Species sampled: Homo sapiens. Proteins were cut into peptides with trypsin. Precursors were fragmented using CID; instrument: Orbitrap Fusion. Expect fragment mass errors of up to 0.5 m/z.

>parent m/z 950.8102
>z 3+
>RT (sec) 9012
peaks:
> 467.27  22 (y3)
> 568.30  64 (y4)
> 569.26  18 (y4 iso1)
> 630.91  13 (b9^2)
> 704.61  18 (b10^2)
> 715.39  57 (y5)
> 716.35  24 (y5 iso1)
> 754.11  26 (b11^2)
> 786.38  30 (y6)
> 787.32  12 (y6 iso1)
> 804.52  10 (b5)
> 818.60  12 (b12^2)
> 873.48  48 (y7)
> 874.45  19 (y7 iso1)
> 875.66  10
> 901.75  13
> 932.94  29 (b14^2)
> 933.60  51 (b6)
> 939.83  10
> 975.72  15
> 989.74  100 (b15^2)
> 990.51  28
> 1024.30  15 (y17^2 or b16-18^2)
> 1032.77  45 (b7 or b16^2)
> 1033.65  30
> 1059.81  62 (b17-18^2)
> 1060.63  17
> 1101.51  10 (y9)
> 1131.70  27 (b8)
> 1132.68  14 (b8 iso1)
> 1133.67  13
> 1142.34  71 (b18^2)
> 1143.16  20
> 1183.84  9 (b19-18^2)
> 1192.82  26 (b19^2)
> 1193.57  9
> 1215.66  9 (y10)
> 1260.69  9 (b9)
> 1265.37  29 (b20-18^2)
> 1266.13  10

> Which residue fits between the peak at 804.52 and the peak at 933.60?
Difference 129.08, in line with glutamate (E) (residue mass 129.04).

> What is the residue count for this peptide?
22 residues.

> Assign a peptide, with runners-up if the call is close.
(tmtpro)-ISAEVEVVEM(ox)VENDISAFTYER 99%

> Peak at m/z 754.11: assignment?
The annotation at m/z 754.11 is b11^2, which stands for the first 11 residues (ISAEVEVVEMV), charge 2+.

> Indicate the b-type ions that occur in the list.
b5, b6, b8, b9, b10, b11, b12, b14, b15, b18 and b19.

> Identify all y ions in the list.
y3, y4, y5, y6, y7, y9 and y10.

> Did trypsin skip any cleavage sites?
The peptide contains none.